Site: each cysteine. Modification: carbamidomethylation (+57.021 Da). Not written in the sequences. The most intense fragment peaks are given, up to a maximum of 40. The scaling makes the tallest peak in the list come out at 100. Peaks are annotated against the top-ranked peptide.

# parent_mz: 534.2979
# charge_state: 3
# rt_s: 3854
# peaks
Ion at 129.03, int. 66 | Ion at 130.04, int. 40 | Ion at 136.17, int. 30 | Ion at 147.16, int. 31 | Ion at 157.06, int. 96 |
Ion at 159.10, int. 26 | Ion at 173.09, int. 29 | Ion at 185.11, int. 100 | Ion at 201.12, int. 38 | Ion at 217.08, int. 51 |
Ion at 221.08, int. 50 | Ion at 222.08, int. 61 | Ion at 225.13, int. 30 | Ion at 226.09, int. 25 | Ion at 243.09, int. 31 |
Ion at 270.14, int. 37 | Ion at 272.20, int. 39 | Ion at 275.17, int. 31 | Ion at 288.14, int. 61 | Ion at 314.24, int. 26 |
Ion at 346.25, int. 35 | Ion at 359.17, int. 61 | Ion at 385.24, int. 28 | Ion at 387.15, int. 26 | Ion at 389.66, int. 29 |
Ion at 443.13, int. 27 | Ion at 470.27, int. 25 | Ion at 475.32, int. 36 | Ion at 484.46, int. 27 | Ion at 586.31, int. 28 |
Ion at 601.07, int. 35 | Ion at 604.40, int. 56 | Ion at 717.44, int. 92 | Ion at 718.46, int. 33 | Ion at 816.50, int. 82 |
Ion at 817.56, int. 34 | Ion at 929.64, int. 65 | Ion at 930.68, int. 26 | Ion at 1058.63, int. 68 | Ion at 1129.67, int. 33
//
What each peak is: 147.16 y1; 157.06 a2; 185.11 b2; 275.17 y2; 346.25 y3; 443.13 b9^2; 475.32 y4; 586.31 y5-H2O; 601.07 y11^2; 604.40 y5; 717.44 y6; 718.46 y6 M+1; 816.50 y7; 817.56 y7 M+1; 929.64 y8; 930.68 y8 M+1; 1058.63 y9; 1129.67 y10
Shortlist:
#1 IATDAAELVLEEAKK	high
Modifications: none | Molecular formula: C70H121N17O25 | Precursor mass error: -0.1 ppm | Intensity explained: 52% | Bond coverage: 12 of 14 | Protein: 2-isopropylmalate synthase (leuA, I7GGA0) | Position in protein: 189-203 | Organism: Mycolicibacterium smegmatis | Precursor neutral mass: 1599.872 Da | Order not fixed by the main ion series: I1-A2, T3-D4

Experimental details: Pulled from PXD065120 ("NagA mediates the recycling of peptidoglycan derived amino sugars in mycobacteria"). Sample from Mycolicibacterium smegmatis. Conditions of this sample: material: whole cells; medium: Middlebrook 7H9; time: mid-exponential phase (OD600 0.8); genotype: nagA deletion mutant. Proteins were proteolysed with trypsin. Measured on Orbitrap Fusion. Expect fragment mass errors of up to 0.5 m/z.